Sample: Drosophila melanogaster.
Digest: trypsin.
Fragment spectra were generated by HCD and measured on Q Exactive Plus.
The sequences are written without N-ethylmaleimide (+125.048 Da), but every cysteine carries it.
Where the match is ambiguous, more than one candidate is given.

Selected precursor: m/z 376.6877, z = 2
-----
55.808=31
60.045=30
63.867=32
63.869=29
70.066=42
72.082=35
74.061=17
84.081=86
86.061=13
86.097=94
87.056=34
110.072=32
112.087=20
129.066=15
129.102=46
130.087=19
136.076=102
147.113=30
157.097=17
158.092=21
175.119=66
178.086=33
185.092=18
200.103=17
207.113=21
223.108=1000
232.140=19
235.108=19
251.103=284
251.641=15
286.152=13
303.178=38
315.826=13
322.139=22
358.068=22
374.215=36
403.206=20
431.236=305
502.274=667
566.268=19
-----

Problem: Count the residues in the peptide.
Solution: Length: 8 residues.

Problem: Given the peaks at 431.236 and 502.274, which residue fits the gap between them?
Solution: gap=71.038; residue=alanine (A); residue mass=71.037

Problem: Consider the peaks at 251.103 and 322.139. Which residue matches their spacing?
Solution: The peaks are 71.036 apart, matching alanine (A) with residue mass 71.037.

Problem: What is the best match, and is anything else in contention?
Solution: SYAGAAGR
How sure: 99%

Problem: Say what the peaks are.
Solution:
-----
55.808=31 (n/a)
60.045=30 (a1)
63.867=32 (n/a)
63.869=29 (n/a)
70.066=42 (n/a)
72.082=35 (n/a)
74.061=17 (n/a)
84.081=86 (n/a)
86.061=13 (n/a)
86.097=94 (n/a)
87.056=34 (n/a)
110.072=32 (n/a)
112.087=20 (imm(R-NH3))
129.066=15 (int. AG)
129.102=46 (n/a)
130.087=19 (n/a)
136.076=102 (imm(Y))
147.113=30 (n/a)
157.097=17 (n/a)
158.092=21 (y1-NH3)
175.119=66 (y1)
178.086=33 (n/a)
185.092=18 (n/a)
200.103=17 (int. AGA)
207.113=21 (int. YA-CO)
223.108=1000 (a2)
232.140=19 (y2)
235.108=19 (int. YA)
251.103=284 (b2)
251.641=15 (y6^2)
286.152=13 (y3-NH3)
303.178=38 (y3)
315.826=13 (n/a)
322.139=22 (b3)
358.068=22 (n/a)
374.215=36 (y4)
403.206=20 (n/a)
431.236=305 (y5)
502.274=667 (y6)
566.268=19 (n/a)
-----

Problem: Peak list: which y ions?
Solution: y1, y2, y3, y4, y5 and y6.

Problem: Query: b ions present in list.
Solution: b2 and b3.